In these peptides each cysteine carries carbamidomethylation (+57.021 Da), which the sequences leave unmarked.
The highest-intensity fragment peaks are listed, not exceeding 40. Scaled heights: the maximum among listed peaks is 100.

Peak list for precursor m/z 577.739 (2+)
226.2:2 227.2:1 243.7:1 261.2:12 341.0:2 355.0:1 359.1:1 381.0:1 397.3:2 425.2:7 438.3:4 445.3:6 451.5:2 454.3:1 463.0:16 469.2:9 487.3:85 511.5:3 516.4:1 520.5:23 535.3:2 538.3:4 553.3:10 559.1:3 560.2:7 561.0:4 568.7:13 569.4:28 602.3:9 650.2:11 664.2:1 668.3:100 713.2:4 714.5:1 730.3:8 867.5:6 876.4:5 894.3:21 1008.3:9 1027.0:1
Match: DDGHQDPENK (prob. 99%)
Formula: C45H67N15O21
Intensity explained: 81%
Bond coverage: 8 of 9
From protein: Uncharacterized protein (NPIL_72651, A0A8X6IZR8)
Fragment assignments:
| m/z | ion |
|---|---|
| 261.2 | y2 |
| 487.3 | y4 |
| 602.3 | y5 |
| 730.3 | y6 |
| 867.5 | y7 |
| 463.0 | y8²⁺ |
| 520.5 | y9²⁺ |
| 425.2 | b4 |
| 553.3 | b5 |
| 668.3 | b6 |
| 894.3 | b8 |
| 1008.3 | b9 |
| 469.2 | y4-H2O |
| 713.2 | y6-NH3 |
| 650.2 | b6-H2O |
| 876.4 | b8-H2O |
| 568.7 | prec-H2O²⁺ |

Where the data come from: The sample is from Nephila pilipes. The sample: material: dragline silk. Protease: trypsin. Instrument of acquisition: LTQ Orbitrap. Fragment m/z values are accurate only to about 0.5.